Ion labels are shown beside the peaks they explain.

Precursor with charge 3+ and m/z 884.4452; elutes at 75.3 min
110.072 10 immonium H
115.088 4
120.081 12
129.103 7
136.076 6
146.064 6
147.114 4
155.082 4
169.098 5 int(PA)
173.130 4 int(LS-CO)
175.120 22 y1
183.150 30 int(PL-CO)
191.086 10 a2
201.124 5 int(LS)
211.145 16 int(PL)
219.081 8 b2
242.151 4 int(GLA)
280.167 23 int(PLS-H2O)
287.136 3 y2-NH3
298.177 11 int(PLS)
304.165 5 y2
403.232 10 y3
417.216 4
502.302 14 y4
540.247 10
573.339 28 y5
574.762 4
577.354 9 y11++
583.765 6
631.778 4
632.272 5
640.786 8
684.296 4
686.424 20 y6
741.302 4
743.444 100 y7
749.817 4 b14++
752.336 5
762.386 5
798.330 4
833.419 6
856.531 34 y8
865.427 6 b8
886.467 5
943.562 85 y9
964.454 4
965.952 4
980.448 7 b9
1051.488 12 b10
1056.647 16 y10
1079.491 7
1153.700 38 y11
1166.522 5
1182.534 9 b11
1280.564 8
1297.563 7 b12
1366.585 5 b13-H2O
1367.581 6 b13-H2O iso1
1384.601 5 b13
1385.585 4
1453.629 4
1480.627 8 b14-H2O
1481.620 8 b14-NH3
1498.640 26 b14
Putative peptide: MSPAIDHLDAMDSNPLSLGLAVVER
Certainty: confident, 99%
Modified residues: none
Elemental formula: C113H187N31O38S2
Theoretical neutral mass: 2650.3095 Da
Precursor error: +1.6 ppm
Bond coverage: 18 of 24
Observed mass: 2650.314 Da

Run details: The protease used was trypsin. MS2 fragmentation method: HCD.